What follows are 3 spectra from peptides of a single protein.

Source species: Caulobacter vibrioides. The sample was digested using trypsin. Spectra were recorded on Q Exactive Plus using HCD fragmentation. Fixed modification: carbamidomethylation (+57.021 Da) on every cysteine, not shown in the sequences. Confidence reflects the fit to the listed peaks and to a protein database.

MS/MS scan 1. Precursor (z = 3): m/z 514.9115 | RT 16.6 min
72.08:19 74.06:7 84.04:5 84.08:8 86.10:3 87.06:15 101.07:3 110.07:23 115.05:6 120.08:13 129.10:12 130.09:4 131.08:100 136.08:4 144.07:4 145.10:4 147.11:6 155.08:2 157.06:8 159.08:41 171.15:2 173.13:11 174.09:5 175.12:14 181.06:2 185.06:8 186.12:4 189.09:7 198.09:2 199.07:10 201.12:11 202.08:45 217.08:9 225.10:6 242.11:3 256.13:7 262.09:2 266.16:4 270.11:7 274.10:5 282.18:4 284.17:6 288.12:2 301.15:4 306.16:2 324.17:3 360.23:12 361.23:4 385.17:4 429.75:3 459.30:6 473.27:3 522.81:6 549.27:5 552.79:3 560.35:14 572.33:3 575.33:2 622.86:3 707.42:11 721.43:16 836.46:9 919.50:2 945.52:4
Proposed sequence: SADTANM(ox)EFTVGKR
Confidence in the match: 99%
Other possibilities: none in contention
Ion assignments: 72.08 [immonium V] | 74.06 [immonium T] | 84.04 [immonium E-H2O] | 84.08 [immonium K-NH3] | 87.06 [immonium N] | 120.08 [immonium F] | 131.08 [a2+] | 159.08 [b2+] | 173.13 [int. TV-CO] | 175.12 [y1+] | 186.12 [int. GK] | 189.09 [int. DT-CO] | 199.07 [int. DT-H2O] | 201.12 [int. TV] | 217.08 [int. DT] | 262.09 [int. NM(ox)] | 270.11 [int. ADT-H2O] | 274.10 [b3+] | 288.12 [int. ADT] | 360.23 [y3+] | 459.30 [y4+] | 549.27 [y9++] | 560.35 [y5+] | 707.42 [y6+] | 836.46 [y7+] | 919.50 [y8-CH4SO+]

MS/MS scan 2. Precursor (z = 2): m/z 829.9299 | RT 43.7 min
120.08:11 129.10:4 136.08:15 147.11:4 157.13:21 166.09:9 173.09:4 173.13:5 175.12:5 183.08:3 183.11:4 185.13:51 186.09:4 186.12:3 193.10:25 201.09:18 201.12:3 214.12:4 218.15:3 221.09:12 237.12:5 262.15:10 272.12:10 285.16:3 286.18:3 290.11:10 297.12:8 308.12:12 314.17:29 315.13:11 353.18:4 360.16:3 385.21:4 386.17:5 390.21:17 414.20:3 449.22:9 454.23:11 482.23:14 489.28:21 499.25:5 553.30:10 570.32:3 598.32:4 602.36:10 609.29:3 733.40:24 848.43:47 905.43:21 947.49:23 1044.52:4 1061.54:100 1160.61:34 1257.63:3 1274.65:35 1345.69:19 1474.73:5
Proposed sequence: LAEANVNVDMIVQSR
Confidence in the match: 99%
Other possibilities: none in contention
Ion assignments: 157.13 [a2+] | 173.09 [int. AE-CO] | 175.12 [y1+] | 183.08 [int. AE-H2O] | 185.13 [b2+] | 186.09 [int. AN] | 186.12 [int. NV-CO] | 201.09 [int. AE] | 214.12 [int. NV] | 262.15 [y2+] | 272.12 [int. AEA] | 285.16 [int. ANV] | 286.18 [a3+] | 297.12 [int. EAN-H2O] | 314.17 [b3+] | 315.13 [int. EAN] | 360.16 [int. DMI] | 385.21 [b4+] | 386.17 [int. AEAN] | 390.21 [y3+] | 414.20 [int. EANV] | 482.23 [b5-NH3+] | 489.28 [y4+] | 499.25 [b5+] | 598.32 [b6+] | 602.36 [y5+] | 733.40 [y6+] | 848.43 [y7+] | 947.49 [y8+] | 1044.52 [y9-NH3+] | 1061.54 [y9+] | 1160.61 [y10+] | 1257.63 [y11-NH3+] | 1274.65 [y11+] | 1345.69 [y12+] | 1474.73 [y13+]

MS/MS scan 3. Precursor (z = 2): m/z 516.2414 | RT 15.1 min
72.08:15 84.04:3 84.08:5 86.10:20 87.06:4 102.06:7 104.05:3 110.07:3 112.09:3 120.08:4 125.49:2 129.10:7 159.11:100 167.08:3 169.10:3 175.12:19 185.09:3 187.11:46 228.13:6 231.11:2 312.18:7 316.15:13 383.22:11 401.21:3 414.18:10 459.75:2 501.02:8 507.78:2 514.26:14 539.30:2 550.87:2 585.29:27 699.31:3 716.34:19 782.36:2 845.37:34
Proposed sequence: SVEMAMAHR
Confidence in the match: 99%
Other possibilities: none in contention
Ion assignments: 72.08 [immonium V] | 84.04 [immonium E-H2O] | 102.06 [immonium E] | 104.05 [immonium M] | 110.07 [immonium H] | 112.09 [immonium R-NH3] | 159.11 [a2+] | 169.10 [b2-H2O+] | 175.12 [y1+] | 187.11 [b2+] | 312.18 [y2+] | 316.15 [b3+] | 383.22 [y3+] | 414.18 [y7-H2O++] | 514.26 [y4+] | 585.29 [y5+] | 699.31 [y6-NH3+] | 716.34 [y6+] | 845.37 [y7+]

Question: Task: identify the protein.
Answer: Aspartokinase (CCNA_00886, A0A0H3C6R1).

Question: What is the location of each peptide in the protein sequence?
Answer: SVEMAMAHR (219-227), LAEANVNVDMIVQSR (292-306), SADTANMEFTVGKR (309-322).

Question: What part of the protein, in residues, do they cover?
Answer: Residues covered: 38; residues in the protein: 415; coverage: 9%.